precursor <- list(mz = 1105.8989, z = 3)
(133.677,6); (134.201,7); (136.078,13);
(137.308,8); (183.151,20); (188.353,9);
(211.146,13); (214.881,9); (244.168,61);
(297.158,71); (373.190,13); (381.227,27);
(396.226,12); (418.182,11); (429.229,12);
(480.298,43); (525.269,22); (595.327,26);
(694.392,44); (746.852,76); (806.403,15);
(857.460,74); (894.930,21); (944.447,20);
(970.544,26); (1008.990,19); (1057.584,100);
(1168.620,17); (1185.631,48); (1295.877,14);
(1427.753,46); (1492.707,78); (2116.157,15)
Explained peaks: y7 at 944.447; y9 +KL at 1185.631; y11 +EI at 1427.753; b9 at 1057.584; b10-H2O at 1168.620; imm Y at 136.078
Rank 1: (+42.01)-TVFRVFPPAEPYKPGC(+57.02)EIKLSYIRNEY, probability 60% / another sequence or form, probability 40%

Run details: Source organism: Homo sapiens. The spectra were recorded with HCD fragmentation.